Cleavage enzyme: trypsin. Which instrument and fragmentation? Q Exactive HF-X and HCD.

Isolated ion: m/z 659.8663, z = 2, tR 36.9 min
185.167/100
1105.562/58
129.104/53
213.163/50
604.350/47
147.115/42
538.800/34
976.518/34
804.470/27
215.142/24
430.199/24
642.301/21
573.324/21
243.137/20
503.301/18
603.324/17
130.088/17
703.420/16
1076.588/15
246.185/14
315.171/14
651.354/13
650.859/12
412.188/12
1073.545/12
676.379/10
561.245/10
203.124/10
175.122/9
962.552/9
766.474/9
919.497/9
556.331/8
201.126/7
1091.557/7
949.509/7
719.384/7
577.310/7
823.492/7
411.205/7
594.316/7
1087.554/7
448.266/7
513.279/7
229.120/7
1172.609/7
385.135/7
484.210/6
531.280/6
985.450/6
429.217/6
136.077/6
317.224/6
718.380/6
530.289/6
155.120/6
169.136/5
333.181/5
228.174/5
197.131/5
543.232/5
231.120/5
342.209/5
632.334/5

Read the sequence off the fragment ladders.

In neutral form, the 2+ precursor at m/z 659.8663 has a mass of 1317.718 Da.

y series, C-terminal end first, starting from the mass of water plus a proton (19.018):
y1 147.115: +128.097 = K
y2 246.185: +99.070 = V
y3 317.224: +71.039 = A
y4 448.266: +131.042 = M
y5 577.310: +129.044 = E
y6 676.379: +99.069 = V
y7 804.470: +128.091 = K
y9 962.552: +158.082 = a mass that would fit A + S, or G + T
y10 1076.588: +114.036 = N
Interval from the last y ion to the full peptide (MH+): 242.14 = a mass that would fit E + L/I, or K + N

b-ion ladder, read starting at the N-terminus, from a single proton (1.007):
b2 243.137: +242.130 = a mass that would fit E + L/I, or K + N
b(n) 1073.545: +830.408 = a gap that this step does not resolve
b(n) 1172.609: +99.064 = V
Final b -> MH+ less water: 128.11 = K

Combined: <gap 242.130>N<gap 158.082>KVEMAVK. These steps give only the mass of each gap.

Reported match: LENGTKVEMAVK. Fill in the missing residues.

Gap 242.130 -> LE (242.127)
Gap 158.082 -> GT (158.069)
Whole peptide: calculated 1317.696 Da, measured 1317.718.

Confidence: 99%
Ion assignments: y1-H2O = 129.10, y1 = 147.12, y10++ = 538.80, y7 = 804.47, a2 = 215.14, b2 = 243.14, y11++ = 603.32, y1-NH3 = 130.09, y10 = 1076.59, y2 = 246.19, parent-NH3++ = 651.35, parent-H2O++ = 650.86, b10 = 1073.55, y6 = 676.38, y9 = 962.55, y5 = 577.31, y11-H2O++ = 594.32, y4 = 448.27, b11 = 1172.61, y3 = 317.22, y10-NH3++ = 530.29, y2-H2O = 228.17